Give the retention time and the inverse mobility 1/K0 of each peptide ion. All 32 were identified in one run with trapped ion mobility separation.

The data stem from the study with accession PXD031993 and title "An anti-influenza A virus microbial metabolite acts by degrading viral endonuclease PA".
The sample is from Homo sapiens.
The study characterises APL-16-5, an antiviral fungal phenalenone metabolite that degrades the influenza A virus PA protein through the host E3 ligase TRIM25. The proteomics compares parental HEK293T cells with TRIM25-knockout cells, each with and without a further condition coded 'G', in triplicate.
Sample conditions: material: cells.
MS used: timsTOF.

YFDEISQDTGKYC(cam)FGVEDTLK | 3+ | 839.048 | 58.5 min | 0.975
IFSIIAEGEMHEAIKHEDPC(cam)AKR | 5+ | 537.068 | 40.9 min | 0.849
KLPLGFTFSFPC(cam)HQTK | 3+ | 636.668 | 58.8 min | 0.908
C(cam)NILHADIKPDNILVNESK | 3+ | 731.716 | 45.9 min | 0.965
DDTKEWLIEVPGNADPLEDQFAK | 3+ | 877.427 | 76.1 min | 0.988
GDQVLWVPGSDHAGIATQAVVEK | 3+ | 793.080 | 53.7 min | 0.952
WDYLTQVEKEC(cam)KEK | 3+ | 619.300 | 34.7 min | 0.877
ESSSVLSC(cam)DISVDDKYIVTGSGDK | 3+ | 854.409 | 50.1 min | 0.965
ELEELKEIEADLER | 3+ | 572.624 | 68.0 min | 0.837
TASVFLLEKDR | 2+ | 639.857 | 37.0 min | 0.995
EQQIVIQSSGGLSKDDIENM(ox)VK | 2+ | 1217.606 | 38.8 min | 1.324
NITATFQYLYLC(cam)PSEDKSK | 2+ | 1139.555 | 62.8 min | 1.330
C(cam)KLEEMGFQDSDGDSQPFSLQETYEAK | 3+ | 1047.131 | 56.3 min | 1.041
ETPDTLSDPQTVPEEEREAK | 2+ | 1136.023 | 24.5 min | 1.239
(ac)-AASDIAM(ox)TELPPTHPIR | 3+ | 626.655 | 26.5 min | 0.870
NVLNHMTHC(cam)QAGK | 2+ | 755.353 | 8.7 min | 1.015
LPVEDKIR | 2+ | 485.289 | 16.5 min | 0.854
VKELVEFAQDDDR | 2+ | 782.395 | 31.8 min | 1.041
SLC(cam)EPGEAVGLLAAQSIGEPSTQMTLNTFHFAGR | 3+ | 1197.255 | 81.5 min | 1.155
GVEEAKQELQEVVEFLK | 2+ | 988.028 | 80.3 min | 1.219
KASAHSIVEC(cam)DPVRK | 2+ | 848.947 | 8.6 min | 1.063
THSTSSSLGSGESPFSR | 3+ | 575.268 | 20.8 min | 0.802
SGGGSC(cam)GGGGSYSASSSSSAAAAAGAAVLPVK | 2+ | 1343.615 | 44.6 min | 1.337
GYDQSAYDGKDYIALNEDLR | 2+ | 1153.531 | 47.4 min | 1.254
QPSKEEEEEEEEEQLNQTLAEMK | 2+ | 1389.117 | 51.4 min | 1.331
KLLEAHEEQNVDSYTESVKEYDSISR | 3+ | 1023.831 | 38.4 min | 1.084
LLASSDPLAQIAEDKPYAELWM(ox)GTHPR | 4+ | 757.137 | 71.8 min | 0.986
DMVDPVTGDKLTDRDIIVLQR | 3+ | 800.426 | 57.5 min | 0.965
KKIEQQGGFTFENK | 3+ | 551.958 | 15.9 min | 0.797
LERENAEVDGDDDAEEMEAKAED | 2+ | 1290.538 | 25.8 min | 1.286
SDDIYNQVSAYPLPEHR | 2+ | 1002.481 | 44.1 min | 1.165
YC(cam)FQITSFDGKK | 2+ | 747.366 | 43.1 min | 1.030